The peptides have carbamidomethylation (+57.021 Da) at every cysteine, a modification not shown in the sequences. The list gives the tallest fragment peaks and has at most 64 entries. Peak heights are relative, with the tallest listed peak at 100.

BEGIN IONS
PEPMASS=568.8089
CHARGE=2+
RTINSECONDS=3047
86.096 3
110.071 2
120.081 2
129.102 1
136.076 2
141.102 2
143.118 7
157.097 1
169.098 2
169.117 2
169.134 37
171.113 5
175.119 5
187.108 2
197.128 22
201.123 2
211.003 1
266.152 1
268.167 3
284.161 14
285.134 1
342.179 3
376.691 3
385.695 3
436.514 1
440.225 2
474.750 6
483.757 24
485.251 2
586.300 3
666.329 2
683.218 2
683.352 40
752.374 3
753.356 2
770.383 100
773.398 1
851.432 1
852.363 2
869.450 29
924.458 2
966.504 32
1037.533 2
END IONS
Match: VAPVSPTFYR (99%)
Modified residues: none | Formula: C54H81N13O14 | Monoisotopic mass: 1135.6026 Da | Precursor error: +0.6 ppm | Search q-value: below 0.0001 | Source protein: Uncharacterized protein (TGME49_235340, S8EWI7) | Residues the ladder does not order: F8-Y9
Peak annotations: y1 175.119; y3 485.251; y4 586.300; y5 683.352; y5 2+ 342.179; y6 770.383; y6 2+ 385.695; y7 869.450; y8 966.504; y8 2+ 483.757; y9 1037.533; b2 171.113; b3 268.167; y5-NH3 666.329; y6-H2O 752.374; y6-NH3 753.356; y6-H2O 2+ 376.691; y7-H2O 851.432; y8-H2O 2+ 474.750; a2 143.118; internal-AP-CO 141.102; internal-AP 169.098; internal-PV-CO 169.134; internal-VS 187.108; internal-PV 197.128; internal-PVS-H2O 266.152; internal-PVS 284.161; imm(F) 120.081; imm(Y) 136.076

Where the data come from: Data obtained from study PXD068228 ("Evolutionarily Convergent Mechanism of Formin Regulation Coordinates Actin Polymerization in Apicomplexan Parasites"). The sample was obtained from Toxoplasma gondii ME49. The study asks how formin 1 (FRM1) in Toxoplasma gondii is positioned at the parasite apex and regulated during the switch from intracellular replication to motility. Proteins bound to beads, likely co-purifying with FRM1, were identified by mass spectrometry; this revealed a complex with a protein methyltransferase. Experimental condition: strain: ME49; extract: in-gel tryptic digest. The protease used was trypsin. For these measurements the instrument was Orbitrap Eclipse.